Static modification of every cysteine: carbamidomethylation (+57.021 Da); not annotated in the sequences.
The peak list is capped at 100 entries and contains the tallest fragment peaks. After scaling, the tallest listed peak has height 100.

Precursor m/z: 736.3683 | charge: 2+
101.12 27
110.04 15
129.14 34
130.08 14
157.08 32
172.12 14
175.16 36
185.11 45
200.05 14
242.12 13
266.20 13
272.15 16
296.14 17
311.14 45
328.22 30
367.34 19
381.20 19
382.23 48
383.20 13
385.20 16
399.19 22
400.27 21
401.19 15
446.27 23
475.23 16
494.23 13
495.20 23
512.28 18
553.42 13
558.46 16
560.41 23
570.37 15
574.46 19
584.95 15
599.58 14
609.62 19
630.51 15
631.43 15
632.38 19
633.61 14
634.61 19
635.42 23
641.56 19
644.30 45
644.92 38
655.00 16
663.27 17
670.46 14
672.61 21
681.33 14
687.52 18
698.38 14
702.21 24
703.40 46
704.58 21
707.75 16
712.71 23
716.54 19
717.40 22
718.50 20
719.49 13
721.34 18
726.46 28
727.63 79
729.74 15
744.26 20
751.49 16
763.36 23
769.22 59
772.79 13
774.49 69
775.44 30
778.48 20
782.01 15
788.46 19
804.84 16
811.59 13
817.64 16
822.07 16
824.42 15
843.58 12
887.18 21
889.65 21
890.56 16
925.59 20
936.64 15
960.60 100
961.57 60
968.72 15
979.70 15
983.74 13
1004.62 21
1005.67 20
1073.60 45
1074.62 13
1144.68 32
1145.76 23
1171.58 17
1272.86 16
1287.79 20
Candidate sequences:
1. QAQALWAAADAAER: 99%
Molecular formula: C63H98N20O21
Calculated mass: 1470.7215 Da
Cleavages seen: 10 of 13
Protein match: Uncharacterized protein (TGME49_315280, S8EXC8)
Position in protein: 111-124
Taxon: Toxoplasma gondii
Measured neutral mass: 1470.722 Da
Order taken from the database: A9-D10, A11-E13
Assignments: 175.16 y1 +R; 446.27 y4 +AAE; 632.38 y6 +AD; 703.40 y7 +A; 774.49 y8 +A; 960.60 y9 +W; 1073.60 y10 +L; 1144.68 y11 +A; 672.61 y13 2+ +AQ; 200.05 b2 +QA; 328.22 b3 +Q; 399.19 b4 +A; 512.28 b5 +L; 698.38 b6 +W; 157.08 y1-H2O; 311.14 b3-NH3; 381.20 b4-H2O; 382.23 b4-NH3; 494.23 b5-H2O; 681.33 b6-NH3; 751.49 b7-H2O; 101.12 a1; 172.12 a2; 670.46 a6; 727.63 p-H2O 2+; 383.20 b4-NH3 iso1; 704.58 y7 iso1; 775.44 y8 iso1; 961.57 y9 iso1; 1074.62 y10 iso1; 1145.76 y11 iso1

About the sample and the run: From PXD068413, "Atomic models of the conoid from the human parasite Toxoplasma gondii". Source organism: Toxoplasma gondii. The peptides come from proteins digested with trypsin. Analysis was carried out on Orbitrap Eclipse. Fragment m/z values are accurate only to about 0.5.